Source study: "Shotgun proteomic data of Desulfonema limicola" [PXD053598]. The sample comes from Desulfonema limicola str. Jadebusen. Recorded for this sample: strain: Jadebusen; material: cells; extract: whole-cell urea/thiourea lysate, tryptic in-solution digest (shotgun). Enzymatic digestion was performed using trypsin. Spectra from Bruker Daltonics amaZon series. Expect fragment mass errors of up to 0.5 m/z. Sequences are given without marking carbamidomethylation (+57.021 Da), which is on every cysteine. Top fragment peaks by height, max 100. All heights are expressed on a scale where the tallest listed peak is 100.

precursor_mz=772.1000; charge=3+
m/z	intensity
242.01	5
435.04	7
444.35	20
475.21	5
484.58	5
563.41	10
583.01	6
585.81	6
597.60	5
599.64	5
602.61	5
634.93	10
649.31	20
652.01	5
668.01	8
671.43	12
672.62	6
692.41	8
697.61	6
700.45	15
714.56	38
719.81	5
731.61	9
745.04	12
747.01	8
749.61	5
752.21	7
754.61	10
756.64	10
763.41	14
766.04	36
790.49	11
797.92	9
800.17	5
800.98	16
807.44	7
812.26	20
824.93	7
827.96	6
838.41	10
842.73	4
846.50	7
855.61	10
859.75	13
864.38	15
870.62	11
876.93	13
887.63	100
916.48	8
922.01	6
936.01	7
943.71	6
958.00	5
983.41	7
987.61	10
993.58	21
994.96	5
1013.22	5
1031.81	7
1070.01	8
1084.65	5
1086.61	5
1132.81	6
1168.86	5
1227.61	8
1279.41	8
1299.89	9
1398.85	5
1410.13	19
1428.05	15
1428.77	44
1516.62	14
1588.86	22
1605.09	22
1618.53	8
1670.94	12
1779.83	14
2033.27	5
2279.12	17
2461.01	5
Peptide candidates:
* IKEIIGMMPITTVPQTPAFVK - very high, 99%
Calculated monoisotopic mass: 2313.2840 Da
Mass error: -2.5 ppm
Share of listed intensity explained: 30%
Cleavages seen: 7 of 20
Fragment matches: 790.49 [y7+] | 887.63 [y8+] | 444.35 [y8++] | 1398.85 [y13+] | 859.75 [y16++] | 242.01 [b2+] | 597.60 [b5+] | 916.48 [b8+] | 1227.61 [b11+] | 1428.05 [b13+] | 714.56 [b13++] | 763.41 [b14++] | 1084.65 [b20++] | 870.62 [y8-NH3+] | 585.81 [y11-H2O++] | 756.64 [y14-H2O++]